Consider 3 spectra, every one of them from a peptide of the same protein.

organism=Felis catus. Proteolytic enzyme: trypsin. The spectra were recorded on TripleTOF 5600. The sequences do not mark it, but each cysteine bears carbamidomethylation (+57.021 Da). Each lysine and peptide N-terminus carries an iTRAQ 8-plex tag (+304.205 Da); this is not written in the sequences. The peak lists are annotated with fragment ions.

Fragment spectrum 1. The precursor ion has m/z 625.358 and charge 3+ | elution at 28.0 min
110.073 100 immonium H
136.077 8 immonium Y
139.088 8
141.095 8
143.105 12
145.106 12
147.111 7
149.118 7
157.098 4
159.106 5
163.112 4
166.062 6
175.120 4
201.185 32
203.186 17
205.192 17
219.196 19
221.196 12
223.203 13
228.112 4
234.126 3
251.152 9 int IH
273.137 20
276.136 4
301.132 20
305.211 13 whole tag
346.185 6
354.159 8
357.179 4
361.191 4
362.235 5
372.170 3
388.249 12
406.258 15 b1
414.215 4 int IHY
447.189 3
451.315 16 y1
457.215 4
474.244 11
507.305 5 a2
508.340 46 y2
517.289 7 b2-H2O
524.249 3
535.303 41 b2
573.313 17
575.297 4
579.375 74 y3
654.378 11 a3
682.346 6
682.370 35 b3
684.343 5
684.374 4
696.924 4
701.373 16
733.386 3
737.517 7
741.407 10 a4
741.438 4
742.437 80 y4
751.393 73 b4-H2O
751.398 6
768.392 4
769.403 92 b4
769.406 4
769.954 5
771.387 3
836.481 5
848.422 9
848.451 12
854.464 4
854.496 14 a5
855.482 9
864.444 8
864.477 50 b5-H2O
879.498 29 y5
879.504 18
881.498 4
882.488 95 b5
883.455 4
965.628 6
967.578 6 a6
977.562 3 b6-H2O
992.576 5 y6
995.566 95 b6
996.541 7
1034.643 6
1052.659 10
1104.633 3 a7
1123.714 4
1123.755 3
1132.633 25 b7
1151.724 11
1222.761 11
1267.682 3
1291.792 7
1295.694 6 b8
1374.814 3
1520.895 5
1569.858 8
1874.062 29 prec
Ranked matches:
  TEFSIIHYAGK (confidence 99%)

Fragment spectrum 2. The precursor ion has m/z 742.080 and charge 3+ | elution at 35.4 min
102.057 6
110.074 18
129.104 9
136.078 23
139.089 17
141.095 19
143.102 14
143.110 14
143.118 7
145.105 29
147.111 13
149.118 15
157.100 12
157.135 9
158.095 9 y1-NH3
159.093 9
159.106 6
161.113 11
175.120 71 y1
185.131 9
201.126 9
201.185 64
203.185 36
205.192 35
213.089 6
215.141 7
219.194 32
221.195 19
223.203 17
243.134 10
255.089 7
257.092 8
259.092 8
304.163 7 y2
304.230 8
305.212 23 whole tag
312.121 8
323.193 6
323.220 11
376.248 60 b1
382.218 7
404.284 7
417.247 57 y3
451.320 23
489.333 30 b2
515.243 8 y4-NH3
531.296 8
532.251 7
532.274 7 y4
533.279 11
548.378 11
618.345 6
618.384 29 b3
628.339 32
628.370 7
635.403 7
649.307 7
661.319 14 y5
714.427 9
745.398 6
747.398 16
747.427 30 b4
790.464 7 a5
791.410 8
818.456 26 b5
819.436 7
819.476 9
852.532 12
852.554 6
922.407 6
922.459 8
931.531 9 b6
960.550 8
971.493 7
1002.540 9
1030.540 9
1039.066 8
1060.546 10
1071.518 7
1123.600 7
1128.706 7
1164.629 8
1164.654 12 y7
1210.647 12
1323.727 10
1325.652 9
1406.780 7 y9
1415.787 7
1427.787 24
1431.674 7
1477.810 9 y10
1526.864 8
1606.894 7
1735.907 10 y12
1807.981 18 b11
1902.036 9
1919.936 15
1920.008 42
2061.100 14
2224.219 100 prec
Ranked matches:
  ALEEALEAKEDLER (confidence 99%)

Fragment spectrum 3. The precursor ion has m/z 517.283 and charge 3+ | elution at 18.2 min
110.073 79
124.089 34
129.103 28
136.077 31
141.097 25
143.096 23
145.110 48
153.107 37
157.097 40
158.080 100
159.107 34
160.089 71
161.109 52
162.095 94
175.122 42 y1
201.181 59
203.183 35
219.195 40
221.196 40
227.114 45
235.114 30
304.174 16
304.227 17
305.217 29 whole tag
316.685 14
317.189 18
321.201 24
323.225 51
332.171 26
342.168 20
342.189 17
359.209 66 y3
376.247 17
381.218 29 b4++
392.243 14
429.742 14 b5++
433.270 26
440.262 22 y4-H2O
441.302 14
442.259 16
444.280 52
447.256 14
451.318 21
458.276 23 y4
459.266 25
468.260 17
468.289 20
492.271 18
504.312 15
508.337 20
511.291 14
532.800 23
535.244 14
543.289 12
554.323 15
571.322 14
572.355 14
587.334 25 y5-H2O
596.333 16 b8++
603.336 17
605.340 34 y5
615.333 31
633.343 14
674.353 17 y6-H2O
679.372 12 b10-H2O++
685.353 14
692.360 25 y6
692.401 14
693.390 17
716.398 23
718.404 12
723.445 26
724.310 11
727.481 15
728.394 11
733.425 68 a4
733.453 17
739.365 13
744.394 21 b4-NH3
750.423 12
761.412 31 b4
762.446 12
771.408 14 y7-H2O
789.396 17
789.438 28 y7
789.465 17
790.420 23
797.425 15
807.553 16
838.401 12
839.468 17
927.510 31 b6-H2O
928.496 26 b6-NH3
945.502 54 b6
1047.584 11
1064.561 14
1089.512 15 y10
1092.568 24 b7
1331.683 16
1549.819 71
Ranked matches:
  RGNEPSFVPSR (confidence 99%)

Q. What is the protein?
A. Myosin heavy chain 11 (MYH11, A0ABI7XLU1).